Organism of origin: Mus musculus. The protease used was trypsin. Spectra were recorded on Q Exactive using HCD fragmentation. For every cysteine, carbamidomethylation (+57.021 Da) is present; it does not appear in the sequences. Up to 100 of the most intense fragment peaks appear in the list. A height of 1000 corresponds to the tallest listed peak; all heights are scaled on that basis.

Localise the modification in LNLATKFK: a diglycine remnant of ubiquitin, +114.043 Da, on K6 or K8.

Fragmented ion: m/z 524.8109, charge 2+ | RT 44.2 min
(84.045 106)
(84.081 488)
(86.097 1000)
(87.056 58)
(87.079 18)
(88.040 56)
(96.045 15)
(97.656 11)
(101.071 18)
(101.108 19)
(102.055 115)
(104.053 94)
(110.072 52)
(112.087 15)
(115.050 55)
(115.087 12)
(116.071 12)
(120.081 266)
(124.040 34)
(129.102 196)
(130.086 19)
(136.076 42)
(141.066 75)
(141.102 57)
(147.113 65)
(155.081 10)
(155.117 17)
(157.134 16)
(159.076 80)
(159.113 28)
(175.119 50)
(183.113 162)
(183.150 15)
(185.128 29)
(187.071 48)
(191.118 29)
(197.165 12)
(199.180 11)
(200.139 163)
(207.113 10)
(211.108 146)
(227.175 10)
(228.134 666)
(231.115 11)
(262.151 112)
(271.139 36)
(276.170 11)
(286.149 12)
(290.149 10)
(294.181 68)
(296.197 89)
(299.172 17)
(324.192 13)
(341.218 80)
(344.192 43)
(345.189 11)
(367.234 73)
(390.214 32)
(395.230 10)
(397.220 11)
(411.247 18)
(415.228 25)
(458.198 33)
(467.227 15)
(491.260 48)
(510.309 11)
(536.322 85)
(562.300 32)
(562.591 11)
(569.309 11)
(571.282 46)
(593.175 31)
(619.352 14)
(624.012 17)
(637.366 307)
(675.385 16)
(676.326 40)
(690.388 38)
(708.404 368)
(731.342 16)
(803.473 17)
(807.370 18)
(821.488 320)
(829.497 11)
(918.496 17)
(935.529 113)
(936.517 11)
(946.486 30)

The modification is placed on K6, which gives LNLATK[+114.0429]FK. Supporting ion data: y1 at 147.113 and y2 at 294.181. Fit: K6, not K8.

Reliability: 0.99
What each peak is:
84.081  immonium K-NH3
86.097  immonium L/I
87.056  immonium N
101.108  immonium K
120.081  immonium F
129.102  y1-H2O
130.086  y1-NH3
147.113  y1
157.134  internal LA-CO
185.128  internal LA
200.139  a2
211.108  b2-NH3
228.134  b2
276.170  y2-H2O
294.181  y2
299.172  internal NLA
324.192  b3-NH3
341.218  b3
344.192  internal TK[+114.0429]
390.214  internal K[+114.0429]F
395.230  b4-NH3
397.220  internal ATK[+114.0429]-H2O
411.247  y6²⁺
415.228  internal ATK[+114.0429]
491.260  internal TK[+114.0429]F
536.322  y3
562.300  internal ATK[+114.0429]F
619.352  y4-H2O
637.366  y4
690.388  y5-H2O
708.404  y5
803.473  y6-H2O
821.488  y6
918.496  y7-NH3
935.529  y7